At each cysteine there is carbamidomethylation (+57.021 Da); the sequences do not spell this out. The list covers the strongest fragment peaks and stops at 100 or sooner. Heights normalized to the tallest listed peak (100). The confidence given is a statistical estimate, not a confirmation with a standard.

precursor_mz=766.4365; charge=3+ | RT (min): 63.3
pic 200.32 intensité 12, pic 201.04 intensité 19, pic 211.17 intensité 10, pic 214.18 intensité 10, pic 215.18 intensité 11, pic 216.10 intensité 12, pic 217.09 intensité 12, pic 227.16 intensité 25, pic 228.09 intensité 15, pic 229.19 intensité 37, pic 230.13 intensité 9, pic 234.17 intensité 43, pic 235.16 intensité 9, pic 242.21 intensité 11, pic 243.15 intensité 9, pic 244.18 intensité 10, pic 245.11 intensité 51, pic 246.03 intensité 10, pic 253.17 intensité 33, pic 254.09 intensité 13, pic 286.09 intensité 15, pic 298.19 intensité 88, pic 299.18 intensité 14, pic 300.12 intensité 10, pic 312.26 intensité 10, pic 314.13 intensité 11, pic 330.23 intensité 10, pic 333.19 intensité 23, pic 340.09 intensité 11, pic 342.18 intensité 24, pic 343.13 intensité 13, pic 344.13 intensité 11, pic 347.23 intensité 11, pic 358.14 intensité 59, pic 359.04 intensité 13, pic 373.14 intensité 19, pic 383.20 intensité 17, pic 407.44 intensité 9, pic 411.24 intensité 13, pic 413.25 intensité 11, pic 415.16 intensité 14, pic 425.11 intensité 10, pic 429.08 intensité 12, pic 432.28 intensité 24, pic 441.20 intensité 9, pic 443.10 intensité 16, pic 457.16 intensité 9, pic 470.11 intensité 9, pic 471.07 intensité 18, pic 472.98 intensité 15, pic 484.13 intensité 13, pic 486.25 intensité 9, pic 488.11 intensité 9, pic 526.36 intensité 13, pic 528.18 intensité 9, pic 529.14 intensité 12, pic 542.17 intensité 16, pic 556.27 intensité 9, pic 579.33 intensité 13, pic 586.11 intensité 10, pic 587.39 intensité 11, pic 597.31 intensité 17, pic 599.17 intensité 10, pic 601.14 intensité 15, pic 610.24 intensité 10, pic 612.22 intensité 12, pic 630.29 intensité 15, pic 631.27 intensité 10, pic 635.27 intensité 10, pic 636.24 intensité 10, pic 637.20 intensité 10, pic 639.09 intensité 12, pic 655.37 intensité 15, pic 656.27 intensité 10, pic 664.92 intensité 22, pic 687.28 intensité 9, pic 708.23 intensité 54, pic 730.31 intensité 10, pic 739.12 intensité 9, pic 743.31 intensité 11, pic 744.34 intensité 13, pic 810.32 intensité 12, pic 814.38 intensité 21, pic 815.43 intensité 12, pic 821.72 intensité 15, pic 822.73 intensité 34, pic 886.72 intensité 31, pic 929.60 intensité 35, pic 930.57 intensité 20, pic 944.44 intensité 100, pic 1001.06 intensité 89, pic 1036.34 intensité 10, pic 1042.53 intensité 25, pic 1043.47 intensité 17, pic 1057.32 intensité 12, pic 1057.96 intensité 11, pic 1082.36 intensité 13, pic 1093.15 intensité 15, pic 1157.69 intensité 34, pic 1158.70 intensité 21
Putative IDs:
1) IAILDEIDSGLDIDALK[Butyryl]VVSK (high)
Formula: C103H177N23O35 | Precursor neutral mass: 2296.288 Da | Residues whose order the peaks leave open: I1-A2, I7-D8, S9-L11, D12-I13, D14-K17, S20-K21
Peaks accounted for: {"216.10": "y2-H2O", "234.17": "y2", "298.19": "b3", "333.19": "y3", "411.24": "b4", "432.28": "y4", "526.36": "b5", "579.33": "y10++", "655.37": "b6", "708.23": "y13++", "886.72": "y16++", "929.60": "y8", "930.57": "y8 isotope", "944.44": "y17++", "1057.32": "y19++", "1157.69": "y10", "1158.70": "y10 isotope"}

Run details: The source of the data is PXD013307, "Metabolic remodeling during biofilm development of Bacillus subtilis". organism=Bacillus subtilis subsp. subtilis NCIB 3610 = ATCC 6051 = DSM 10. The sample: strain: NCIB 3610; material: pellicle biofilm cells; time: 32 h. The protease here was trypsin. The experiment used HCD for fragmentation. The fragment scans are low resolution (about ±0.5 m/z).